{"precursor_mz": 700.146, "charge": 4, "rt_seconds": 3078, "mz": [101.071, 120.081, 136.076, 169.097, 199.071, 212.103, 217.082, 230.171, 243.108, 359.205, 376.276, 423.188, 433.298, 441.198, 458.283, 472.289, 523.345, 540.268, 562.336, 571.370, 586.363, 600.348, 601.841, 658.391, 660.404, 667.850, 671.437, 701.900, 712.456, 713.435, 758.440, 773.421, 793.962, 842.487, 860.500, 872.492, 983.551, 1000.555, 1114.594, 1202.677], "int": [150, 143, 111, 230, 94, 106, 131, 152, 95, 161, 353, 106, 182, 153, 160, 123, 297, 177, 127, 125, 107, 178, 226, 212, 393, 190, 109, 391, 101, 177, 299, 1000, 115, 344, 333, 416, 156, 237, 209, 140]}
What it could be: {"[TMT6plex]-VELSDVQNPAISISENVLHFK[TMT6plex]": "firm, 99%"}
Calculated mass: 2796.5427 Da
Explained intensity: 71%
Backbone bonds with an ion: 14 of 20
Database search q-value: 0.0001
From protein: Very-long-chain (3R)-3-hydroxyacyl-CoA dehydratase (Hacd3, A6J5D7)
Residues whose order the peaks leave open: V1-E2, S12-I13, S14-L18
Ion assignments: imm Q (101.071), imm F (120.081), int PA (169.097), int SE-H2O (199.071), int NP (212.103), int SE (217.082), cleaved tag (230.171), int QN (243.108), y_1 (376.276), b_2 (458.283), y_2 (523.345), b_3 (571.370), y_8^2 (601.841), b_4 (658.391), y_3 (660.404), y_10^2 (701.900), y_11^2 (758.440), b_5 (773.421), y_12^2 (793.962), y_13^2 (842.487), b_6 (872.492), b_7 (1000.555), b_8 (1114.594), y_8 (1202.677)

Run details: Organism of origin: Rattus norvegicus. The digesting enzyme was trypsin. Acquisition: HCD on Q Exactive HF.